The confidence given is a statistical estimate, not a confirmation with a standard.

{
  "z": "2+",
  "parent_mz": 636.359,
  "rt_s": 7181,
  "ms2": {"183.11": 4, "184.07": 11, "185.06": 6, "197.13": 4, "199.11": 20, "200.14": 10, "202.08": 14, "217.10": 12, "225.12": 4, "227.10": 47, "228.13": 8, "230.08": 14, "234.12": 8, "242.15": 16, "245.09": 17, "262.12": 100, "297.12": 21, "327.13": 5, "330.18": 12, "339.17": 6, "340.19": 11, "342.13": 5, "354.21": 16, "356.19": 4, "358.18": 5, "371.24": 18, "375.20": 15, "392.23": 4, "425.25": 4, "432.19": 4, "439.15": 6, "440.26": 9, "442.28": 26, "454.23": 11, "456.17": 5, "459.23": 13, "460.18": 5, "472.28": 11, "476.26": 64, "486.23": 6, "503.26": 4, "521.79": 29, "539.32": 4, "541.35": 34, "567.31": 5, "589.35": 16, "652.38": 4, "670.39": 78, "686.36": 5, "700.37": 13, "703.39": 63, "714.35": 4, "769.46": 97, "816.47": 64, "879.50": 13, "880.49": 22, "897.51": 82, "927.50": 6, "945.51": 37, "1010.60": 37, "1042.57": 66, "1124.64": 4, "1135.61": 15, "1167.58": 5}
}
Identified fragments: b2 = 262.12; y7 = 769.46; y8 = 897.51; y6 = 670.39; y9 = 1010.60; y5 = 541.35; y4 = 442.28; y8-NH3 = 880.49; y3 = 371.24; b2-NH3 = 245.09; y3-NH3 = 354.21; internal IQ = 242.15; b3 = 375.20; y8-H2O = 879.50; internal NI-CO = 200.14; y8-H2O(2+) = 440.26; a2 = 234.12; internal NI = 228.13; b4-NH3 = 486.23; b3-NH3 = 358.18; y6-H2O = 652.38; y4-NH3 = 425.25; b4 = 503.26; y10 = 1124.64; internal PV = 197.13; internal NIQ = 356.19
Peptide call: FNIQVEVAPVR [99%]
Calculated mass: 1270.7034 Da | Share of listed intensity explained: 50% | Backbone bonds with an ion: 8 of 10 | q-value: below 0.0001 | Protein's organism: Chlorobaculum tepidum | Neutral mass: 1270.703 Da | Order taken from the database: P9-R11
Likely co-fragmented peptide: NDPEINLPGFR (2+), giving b2 = 230.08; b3 = 327.13; b4 = 456.17; y4 = 476.26; y5 = 589.35; y6 = 703.39; y7 = 816.47; y8 = 945.51; y9 = 1042.57

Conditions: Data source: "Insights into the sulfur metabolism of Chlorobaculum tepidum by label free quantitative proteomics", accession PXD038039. Sample species: Chlorobaculum tepidum TLS. Cleaved with trypsin. MS/MS fragmentation: HCD.